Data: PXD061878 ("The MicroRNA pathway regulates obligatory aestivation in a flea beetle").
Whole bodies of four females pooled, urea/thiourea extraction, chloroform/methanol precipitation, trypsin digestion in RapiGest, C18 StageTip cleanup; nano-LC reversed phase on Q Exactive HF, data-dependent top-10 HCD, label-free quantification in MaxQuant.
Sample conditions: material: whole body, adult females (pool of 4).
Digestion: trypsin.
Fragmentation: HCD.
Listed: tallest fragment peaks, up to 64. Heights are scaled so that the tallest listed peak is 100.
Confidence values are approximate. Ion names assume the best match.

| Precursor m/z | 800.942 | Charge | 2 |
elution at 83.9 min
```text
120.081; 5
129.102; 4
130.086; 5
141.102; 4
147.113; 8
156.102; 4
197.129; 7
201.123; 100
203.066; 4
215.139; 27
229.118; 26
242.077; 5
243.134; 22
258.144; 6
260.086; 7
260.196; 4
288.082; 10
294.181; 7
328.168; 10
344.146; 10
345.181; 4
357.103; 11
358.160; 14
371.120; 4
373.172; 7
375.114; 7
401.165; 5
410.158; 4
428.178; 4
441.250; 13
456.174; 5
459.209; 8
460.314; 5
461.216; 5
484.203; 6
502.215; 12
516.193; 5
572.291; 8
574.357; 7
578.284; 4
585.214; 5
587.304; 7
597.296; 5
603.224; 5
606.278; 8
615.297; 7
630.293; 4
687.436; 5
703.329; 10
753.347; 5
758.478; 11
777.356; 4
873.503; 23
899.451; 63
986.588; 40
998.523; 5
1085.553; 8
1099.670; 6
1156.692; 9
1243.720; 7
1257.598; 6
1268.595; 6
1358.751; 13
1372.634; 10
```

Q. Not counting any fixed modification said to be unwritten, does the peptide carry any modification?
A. No.

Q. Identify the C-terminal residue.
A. Lysine (K).

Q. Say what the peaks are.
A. {"y1 +K": 147.11, "y2 +I": 260.20, "y4 +SL": 460.31, "y5 +N": 574.36, "y6 +L": 687.44, "y7 +A": 758.48, "y8 +D": 873.50, "y9 +L": 986.59, "y10 +I": 1099.67, "y11 +G": 1156.69, "y12 +S": 1243.72, "y13 +D": 1358.75, "b2 +LE": 243.13, "b3 +D": 358.16, "b5 +SG": 502.22, "b6 +I": 615.30, "y1-H2O": 129.10, "y1-NH3": 130.09, "b5-H2O": 484.20, "a2": 215.14, "a6": 587.30, "int. DSG-H2O": 242.08, "int. SGI": 258.14, "int. DSG": 260.09, "int. DSGI": 373.17}

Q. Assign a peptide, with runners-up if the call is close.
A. LEDSGILDALNSLIK (99%)
Looks chimeric with: DIDGDSVPVMMFFK/2 at m/z 800.87, with b2 229.12, y2 294.18, b3 344.15, b4 401.17, y3 441.25, b5 516.19, y4 572.29, b6 603.22, y5 703.33, y7 899.45, y8 998.52, y9 1085.55, y11 1257.60, y12 1372.63